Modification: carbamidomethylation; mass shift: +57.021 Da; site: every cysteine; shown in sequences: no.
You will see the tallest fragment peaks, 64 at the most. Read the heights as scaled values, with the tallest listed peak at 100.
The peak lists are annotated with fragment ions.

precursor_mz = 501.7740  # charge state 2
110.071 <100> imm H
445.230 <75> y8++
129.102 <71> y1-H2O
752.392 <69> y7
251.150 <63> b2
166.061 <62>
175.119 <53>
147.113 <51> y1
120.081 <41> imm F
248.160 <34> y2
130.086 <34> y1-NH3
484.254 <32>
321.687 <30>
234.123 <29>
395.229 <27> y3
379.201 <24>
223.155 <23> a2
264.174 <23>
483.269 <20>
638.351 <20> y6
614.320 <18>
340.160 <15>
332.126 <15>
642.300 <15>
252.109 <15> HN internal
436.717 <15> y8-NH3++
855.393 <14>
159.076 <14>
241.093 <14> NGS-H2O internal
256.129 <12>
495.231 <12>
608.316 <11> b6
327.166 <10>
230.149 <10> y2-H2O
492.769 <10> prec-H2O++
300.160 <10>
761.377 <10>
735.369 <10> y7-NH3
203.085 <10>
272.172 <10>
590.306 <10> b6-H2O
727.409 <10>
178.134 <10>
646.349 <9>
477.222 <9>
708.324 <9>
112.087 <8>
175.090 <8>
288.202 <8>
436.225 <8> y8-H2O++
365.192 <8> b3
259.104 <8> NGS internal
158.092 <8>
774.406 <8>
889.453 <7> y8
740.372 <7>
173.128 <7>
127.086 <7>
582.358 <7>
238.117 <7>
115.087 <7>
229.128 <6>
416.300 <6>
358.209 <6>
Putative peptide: IHNGSVFTK
ID confidence: very high
Modified residues: none
Formula: C45H71N13O13
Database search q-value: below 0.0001
Observed mass: 1001.533 Da
Order taken from the database: G4-V6

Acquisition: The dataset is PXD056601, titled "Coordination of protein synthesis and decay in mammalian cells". Sample origin: Mus musculus. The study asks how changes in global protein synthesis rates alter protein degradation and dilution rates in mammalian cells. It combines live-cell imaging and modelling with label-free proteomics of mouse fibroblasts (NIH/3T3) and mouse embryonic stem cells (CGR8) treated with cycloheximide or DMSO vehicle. The digestion used trypsin. Acquisition details: instrument Orbitrap Exploris 480, fragmentation HCD.